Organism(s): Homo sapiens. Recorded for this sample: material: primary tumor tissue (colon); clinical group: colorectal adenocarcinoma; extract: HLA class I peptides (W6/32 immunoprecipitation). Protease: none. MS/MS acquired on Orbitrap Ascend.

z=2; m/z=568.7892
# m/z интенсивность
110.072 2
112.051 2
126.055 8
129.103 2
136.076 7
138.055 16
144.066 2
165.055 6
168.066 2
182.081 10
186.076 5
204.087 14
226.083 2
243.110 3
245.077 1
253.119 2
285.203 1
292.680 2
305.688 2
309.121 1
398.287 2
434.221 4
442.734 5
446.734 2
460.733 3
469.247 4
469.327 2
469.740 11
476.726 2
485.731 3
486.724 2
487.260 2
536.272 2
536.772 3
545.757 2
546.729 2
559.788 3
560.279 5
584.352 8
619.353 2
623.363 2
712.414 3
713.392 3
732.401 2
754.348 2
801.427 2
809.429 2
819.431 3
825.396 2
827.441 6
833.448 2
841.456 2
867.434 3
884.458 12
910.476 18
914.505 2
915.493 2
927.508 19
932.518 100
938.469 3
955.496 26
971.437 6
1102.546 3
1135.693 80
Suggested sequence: RKIADENGAY
ID confidence: very strong
Competing matches: none found
Explained intensity: 27%
Bonds covered: 8 of 9
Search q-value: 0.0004
From protein: Serine hydroxymethyltransferase, cytosolic (SHMT1, P34896)
Species: Homo sapiens
Precursor neutral mass: 1135.564 Da
Residues whose order the peaks leave open: R1-K2
Explained peaks:
- y1 +Y, 182.081
- y2 +A, 253.119
- b2 +RK, 285.203
- b3 +I, 398.287
- b4 +A, 469.327
- b5 +D, 584.352
- b5²⁺, 292.680
- b6 +E, 713.392
- b7 +N, 827.441
- b8 +G, 884.458
- b8²⁺, 442.734
- b9 +A, 955.496
- b7-H2O, 809.429
- b8-NH3, 867.434
- b8-NH3²⁺, 434.221
- b9-NH3, 938.469
- b9-H2O²⁺, 469.247
- b9-NH3²⁺, 469.740
- precursor-H2O²⁺, 559.788
- precursor-NH3²⁺, 560.279
- int. NGA, 243.110
- immonium Y, 136.076